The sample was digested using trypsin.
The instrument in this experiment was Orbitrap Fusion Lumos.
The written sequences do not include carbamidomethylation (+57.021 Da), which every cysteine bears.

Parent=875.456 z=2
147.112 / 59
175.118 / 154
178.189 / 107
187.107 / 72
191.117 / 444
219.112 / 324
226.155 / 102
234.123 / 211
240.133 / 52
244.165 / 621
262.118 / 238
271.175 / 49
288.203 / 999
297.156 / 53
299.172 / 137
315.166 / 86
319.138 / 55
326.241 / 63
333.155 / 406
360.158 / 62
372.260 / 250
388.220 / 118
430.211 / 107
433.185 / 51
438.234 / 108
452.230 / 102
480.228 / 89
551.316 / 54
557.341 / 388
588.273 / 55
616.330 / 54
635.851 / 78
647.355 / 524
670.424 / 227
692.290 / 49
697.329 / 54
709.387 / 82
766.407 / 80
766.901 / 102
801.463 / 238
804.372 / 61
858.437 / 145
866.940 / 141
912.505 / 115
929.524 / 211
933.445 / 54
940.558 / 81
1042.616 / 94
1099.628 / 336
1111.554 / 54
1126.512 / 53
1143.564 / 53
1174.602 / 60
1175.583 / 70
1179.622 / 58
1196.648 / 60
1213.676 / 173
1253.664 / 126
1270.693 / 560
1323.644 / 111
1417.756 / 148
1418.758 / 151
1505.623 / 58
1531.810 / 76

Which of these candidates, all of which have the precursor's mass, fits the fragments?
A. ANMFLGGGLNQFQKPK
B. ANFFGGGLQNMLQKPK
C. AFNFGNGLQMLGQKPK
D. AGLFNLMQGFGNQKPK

Final answer: C, AFNFGNGLQMLGQKPK.

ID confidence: 0.99
Interpreted peaks: 147.11 y1, 191.12 a2, 219.11 b2, 226.16 y2-H2O, 234.12 int. FN-CO, 244.17 y2, 262.12 int. FN, 299.17 int. GLQ, 319.14 int. NFG, 333.16 b3, 372.26 y3, 430.21 int. GLQM, 433.19 int. NFGN, 452.23 a4, 480.23 b4, 557.34 y5, 635.85 y12++, 670.42 y6, 709.39 y13++, 766.41 y14++, 801.46 y7, 804.37 b8-NH3, 866.94 precursor-NH3++, 912.51 y8-NH3, 929.52 y8, 1042.62 y9, 1099.63 y10, 1175.58 b11-H2O, 1196.65 y11-NH3, 1213.68 y11, 1253.66 y12-NH3, 1270.69 y12, 1417.76 y13, 1418.76 y13 iso1, 1531.81 y14